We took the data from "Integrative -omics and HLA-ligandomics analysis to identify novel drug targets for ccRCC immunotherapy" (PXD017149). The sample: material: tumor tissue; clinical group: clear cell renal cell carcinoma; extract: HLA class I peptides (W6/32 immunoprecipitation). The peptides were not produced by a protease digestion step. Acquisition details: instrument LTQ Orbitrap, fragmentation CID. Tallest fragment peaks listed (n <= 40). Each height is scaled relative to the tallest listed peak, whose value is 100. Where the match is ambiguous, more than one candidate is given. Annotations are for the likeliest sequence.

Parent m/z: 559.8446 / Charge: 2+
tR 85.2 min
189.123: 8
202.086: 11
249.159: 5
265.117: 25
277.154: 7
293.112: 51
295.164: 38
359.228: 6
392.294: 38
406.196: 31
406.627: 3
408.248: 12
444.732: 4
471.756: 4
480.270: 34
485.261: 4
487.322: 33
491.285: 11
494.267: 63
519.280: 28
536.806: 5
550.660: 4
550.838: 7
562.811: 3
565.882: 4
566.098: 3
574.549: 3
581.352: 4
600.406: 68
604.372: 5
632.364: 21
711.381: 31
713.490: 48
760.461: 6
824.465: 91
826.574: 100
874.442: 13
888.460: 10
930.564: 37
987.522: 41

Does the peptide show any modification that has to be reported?
No, none to report.

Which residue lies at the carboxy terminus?
L/I = leucine or isoleucine.

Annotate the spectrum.
y2+ 189.123 | y4+ 359.228 | y5+ 487.322 | y6+ 600.406 | y7+ 713.490 | y8+ 826.574 | b2+ 293.112 | b3+ 406.196 | b4+ 519.280 | b5+ 632.364 | b6+ 760.461 | b8+ 930.564 | a2+ 265.117 | a4+ 491.285 | a5+ 604.372 | precursor-H2O++ 550.838

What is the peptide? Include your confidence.
YELLIKGLGL - near certain, 99%
Looks chimeric with: FVHDLVLYL (2+, m/z 559.82): y2+ 295.164 | y3+ 408.248 | b6+ 711.381 | b7+ 824.465 | b8+ 987.522